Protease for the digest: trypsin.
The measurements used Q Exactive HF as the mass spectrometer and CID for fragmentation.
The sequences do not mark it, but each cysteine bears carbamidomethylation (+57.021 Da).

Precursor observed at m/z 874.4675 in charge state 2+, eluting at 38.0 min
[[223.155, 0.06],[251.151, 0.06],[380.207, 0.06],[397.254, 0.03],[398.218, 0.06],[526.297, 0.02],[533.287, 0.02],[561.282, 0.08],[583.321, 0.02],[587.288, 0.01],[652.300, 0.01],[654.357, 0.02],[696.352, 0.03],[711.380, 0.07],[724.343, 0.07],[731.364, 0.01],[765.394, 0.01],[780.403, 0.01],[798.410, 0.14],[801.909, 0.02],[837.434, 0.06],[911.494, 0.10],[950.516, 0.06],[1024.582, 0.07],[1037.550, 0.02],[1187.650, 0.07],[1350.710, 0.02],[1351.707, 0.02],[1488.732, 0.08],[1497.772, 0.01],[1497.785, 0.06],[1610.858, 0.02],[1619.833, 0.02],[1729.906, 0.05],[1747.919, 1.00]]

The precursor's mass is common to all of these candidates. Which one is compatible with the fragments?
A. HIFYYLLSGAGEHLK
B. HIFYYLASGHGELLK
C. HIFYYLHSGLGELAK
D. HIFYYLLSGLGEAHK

Candidate A: HIFYYLLSGAGEHLK. Matches among the b and y ions: 20 for A, 12 for B, 11 for C and 16 for D.

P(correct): 0.99
Peak annotations:
223.155 → a2
251.151 → b2
380.207 → b3-H2O
397.254 → y3
398.218 → b3
526.297 → y4
533.287 → a4
561.282 → b4
583.321 → y5
587.288 → int. IFYY
654.357 → y6
696.352 → a5
711.380 → y7
724.343 → b5
780.403 → y8-H2O
798.410 → y8
837.434 → b6
911.494 → y9
950.516 → b7
1024.582 → y10
1037.550 → b8
1187.650 → y11
1350.710 → y12
1351.707 → y12 M+1
1488.732 → b13
1497.772 → y13
1610.858 → y14
1747.919 → prec